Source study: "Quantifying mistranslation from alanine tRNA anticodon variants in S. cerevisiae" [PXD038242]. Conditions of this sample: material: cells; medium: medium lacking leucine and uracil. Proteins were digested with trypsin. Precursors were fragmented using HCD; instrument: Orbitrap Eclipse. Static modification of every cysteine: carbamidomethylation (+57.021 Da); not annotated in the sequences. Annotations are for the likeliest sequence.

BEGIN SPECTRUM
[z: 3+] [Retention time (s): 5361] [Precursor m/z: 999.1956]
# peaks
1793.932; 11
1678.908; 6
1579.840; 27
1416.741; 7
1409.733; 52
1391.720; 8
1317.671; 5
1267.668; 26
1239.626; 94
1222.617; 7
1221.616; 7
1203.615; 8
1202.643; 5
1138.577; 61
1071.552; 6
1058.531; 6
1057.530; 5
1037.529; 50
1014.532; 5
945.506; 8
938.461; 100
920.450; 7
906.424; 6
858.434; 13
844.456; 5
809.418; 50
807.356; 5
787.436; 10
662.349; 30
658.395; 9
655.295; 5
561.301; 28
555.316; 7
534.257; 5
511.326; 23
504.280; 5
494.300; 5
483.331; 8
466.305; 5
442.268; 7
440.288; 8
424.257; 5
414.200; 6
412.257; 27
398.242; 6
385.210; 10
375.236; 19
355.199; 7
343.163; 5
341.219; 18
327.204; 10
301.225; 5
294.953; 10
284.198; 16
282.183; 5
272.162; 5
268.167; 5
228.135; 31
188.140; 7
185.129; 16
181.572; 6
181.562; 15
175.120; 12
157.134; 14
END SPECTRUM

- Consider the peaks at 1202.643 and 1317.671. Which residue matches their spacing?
  Subtraction gives 115.028, which matches the residue mass of aspartate (D) (115.027).

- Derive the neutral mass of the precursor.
  M = (m/z − 1.00728) × 3 = 2994.565 Da.

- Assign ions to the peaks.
  175.120,y1
375.236,y3
504.280,y4
561.301,y5
662.349,y6
809.418,y7
938.461,y8
1037.529,y9
1138.577,y10
1239.626,y11
1409.733,y12
1579.840,y13
1678.908,y14
1793.932,y15
185.129,b2
284.198,b3
412.257,b4
511.326,b5
658.395,b6
787.436,b7
844.456,b8
945.506,b9
1202.643,b12
1317.671,b13
1416.741,b14
920.450,y8-H2O
1221.616,y11-H2O
1391.720,y12-H2O
494.300,b5-NH3
1014.532,b10-H2O
1071.552,b11-H2O
157.134,a2
483.331,a5
228.135,internal VQ
272.162,internal K(ac)T
327.204,internal VQV
341.219,internal K(ac)K(ac)
385.210,internal DVK(ac)
424.257,internal K(ac)K(ac)T-H2O
440.288,internal VK(ac)K(ac)
442.268,internal K(ac)K(ac)T
555.316,internal DVK(ac)K(ac)
1222.617,y11-H2O iso1

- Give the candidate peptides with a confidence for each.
  AIVQVFEGTSGIDVK(ac)K(ac)TTVEFTGESLR (90%)

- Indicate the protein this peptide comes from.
  V-type proton ATPase subunit B (VMA2, P16140), residues 75 to 101.

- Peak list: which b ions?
  b2, b3, b4, b5, b6, b7, b8, b9, b12, b13 and b14.

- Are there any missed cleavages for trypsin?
  No, none.

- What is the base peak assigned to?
  The peak at m/z 938.461 is y8: the last 8 residues (EFTGESLR), charge 1+.